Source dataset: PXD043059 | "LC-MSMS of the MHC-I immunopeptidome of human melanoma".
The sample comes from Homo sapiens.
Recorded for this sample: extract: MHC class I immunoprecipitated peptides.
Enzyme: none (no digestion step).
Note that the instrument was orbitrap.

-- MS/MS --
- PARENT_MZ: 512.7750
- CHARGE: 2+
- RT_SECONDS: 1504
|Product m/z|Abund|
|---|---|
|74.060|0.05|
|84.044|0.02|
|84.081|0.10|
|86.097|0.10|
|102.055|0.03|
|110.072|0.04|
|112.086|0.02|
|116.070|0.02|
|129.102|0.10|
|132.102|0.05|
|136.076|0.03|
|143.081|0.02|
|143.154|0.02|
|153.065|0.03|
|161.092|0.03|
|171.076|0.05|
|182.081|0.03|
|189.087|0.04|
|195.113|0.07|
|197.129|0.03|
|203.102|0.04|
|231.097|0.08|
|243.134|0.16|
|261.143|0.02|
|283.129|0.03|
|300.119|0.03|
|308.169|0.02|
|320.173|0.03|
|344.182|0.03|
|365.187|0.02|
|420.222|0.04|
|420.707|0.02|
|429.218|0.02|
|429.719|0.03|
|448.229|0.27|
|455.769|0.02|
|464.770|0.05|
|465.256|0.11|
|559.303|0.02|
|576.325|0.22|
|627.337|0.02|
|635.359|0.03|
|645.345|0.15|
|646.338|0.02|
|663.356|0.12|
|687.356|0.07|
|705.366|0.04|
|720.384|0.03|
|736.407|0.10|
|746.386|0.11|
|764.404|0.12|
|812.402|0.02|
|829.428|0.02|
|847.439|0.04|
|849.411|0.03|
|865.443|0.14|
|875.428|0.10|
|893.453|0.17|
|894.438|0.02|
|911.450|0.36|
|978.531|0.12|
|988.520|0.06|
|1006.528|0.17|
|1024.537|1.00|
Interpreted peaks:
precursor 1024.537
b(3) 448.229
b(4) 576.325
b(7) 893.453
y(2)-H2O 243.134
b(5)-H2O 645.345
b(5) 663.356
b(6) 764.404
b(6)-H2O 746.386
L/I immonium 86.097
a(6) 736.407
K-NH3 immonium 84.081
b(7)-H2O 875.428
T immonium 74.060
y(1) 132.102
int(YQK) 420.222
b(2) 320.173
y(3)-H2O 344.182
a(5) 635.359
Y immonium 136.076
E immonium 102.055
E-H2O immonium 84.044
R-NH3 immonium 112.086
y(2) 261.143
b(4)-NH3 559.303
Suggested sequence: RYQKSTEL
P(correct): 99%
Chemical formula: C44H73N13O15
Explained intensity: 60%
Cleavages seen: 6 of 7
Precursor neutral mass: 1023.535 Da